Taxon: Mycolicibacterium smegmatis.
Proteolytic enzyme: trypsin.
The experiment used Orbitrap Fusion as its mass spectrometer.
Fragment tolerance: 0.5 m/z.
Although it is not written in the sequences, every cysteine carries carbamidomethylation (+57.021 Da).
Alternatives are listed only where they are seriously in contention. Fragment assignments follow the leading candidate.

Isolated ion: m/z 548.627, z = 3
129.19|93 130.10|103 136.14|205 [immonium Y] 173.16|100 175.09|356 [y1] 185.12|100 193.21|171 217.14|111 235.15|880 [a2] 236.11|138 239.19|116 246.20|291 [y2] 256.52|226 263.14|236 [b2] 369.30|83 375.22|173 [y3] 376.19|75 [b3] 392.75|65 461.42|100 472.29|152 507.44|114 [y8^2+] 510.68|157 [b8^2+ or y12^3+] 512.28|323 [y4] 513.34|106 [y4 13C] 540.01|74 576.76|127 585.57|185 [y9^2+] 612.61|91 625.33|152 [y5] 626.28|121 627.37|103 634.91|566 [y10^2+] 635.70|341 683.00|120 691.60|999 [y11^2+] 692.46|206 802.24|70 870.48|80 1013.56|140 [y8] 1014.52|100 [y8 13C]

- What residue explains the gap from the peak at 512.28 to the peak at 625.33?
  The residue mass of leucine or isoleucine (L/I) is 113.08, which matches the gap of 113.05.

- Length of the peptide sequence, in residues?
  13 residues.

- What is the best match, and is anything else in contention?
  {"DFIVRPYQIHEAR": "99%"}

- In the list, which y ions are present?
  y1, y2, y3, y4, y5, y8, y9, y10 and y11.

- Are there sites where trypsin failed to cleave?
  Missed cleavages: none.

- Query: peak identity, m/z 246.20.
  Ion: y2. m/z: 246.20. Corresponds to the last 2 residues (AR), charge 1+.

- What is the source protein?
  Indole-3-glycerol phosphate synthase (trpC, A0QX95), residues 120 to 132.